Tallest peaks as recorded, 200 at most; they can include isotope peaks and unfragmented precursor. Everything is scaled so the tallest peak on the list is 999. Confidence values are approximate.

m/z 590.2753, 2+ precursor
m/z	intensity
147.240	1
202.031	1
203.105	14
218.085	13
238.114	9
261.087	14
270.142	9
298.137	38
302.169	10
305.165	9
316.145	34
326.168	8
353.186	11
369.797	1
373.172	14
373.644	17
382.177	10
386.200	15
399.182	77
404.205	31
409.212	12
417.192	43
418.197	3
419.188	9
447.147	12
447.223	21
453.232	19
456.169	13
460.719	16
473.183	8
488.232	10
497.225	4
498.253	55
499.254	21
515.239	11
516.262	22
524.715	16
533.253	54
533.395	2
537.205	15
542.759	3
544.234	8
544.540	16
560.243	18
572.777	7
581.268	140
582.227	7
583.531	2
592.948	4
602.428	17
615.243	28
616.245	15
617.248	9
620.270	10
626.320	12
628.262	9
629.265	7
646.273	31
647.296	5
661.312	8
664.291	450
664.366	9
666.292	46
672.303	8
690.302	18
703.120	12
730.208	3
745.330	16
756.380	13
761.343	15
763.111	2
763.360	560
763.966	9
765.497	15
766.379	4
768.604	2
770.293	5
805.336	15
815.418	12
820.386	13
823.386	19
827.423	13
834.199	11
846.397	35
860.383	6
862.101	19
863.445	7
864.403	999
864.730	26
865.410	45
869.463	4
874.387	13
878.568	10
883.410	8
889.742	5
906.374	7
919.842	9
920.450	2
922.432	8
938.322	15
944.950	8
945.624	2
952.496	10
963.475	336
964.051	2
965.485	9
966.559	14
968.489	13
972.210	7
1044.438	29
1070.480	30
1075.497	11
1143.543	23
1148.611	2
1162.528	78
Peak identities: 404.205 = y4, 533.253 = y5 +E, 664.291 = y6 +M, 763.360 = y7 +V, 382.177 = y7 2+, 864.403 = y8 +T, 963.475 = y9 +V, 316.145 = b3 +DTV, 417.192 = b4 +T, 516.262 = b5 +V, 647.296 = b6 +M, 386.200 = y4-H2O, 515.239 = y5-H2O, 646.273 = y6-H2O, 373.172 = y7-H2O 2+, 846.397 = y8-H2O, 298.137 = b3-H2O, 399.182 = b4-H2O, 498.253 = b5-H2O, 581.268 = prec-H2O 2+, 261.087 = int. ME, 302.169 = int. TVT, 447.147 = int. MEEG, 418.197 = b4 13C, 499.254 = b5-H2O 13C, 865.410 = y8 13C
Peptide candidates: {"DTVTVMEEGAK": "secure, 99%"}
PTMs: none; Monoisotopic mass: 1178.5489 Da; Precursor mass error: -10.9 ppm; Cleavages seen: 6 of 10; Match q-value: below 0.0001; Protein match: alpha-glucosidase (PDIGIT_LOCUS3088, A0A9W4U7Z8); Position in protein: 930-940; Species: Periconia digitata; Measured neutral mass: 1178.536 Da; Order not fixed by the main ion series: D1-T2, E8-K11

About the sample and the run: Organism(s): Periconia digitata. Sample details: strain: Y3 (CNCM I-4278); material: mycelium. The peptides come from proteins digested with trypsin. Acquisition was done on timsTOF Pro.